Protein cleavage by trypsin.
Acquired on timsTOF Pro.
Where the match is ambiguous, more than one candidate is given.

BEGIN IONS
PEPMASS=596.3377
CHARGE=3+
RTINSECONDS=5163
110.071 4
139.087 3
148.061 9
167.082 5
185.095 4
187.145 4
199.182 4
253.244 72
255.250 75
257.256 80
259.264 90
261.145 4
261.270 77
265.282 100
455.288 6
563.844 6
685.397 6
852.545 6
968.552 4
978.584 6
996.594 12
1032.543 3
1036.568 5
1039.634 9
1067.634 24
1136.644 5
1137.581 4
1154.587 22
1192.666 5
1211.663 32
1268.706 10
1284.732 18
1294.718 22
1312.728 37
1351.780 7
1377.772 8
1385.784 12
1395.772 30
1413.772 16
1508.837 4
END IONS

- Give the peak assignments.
  y1 (148.061); y2 (261.145); b2 (852.545); b3(2+) (455.288); b4 (996.594); b5 (1067.634); b8 (1312.728); b9 (1413.772); b4-H2O (978.584); b6-H2O (1136.644); b8-H2O (1294.718); b9-H2O (1395.772); b10-H2O (1508.837); a5 (1039.634); a9 (1385.784)

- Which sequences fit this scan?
  (tmtpro)-K(tmtpro)DGSASGTTLLE
Assignment confidence: 99%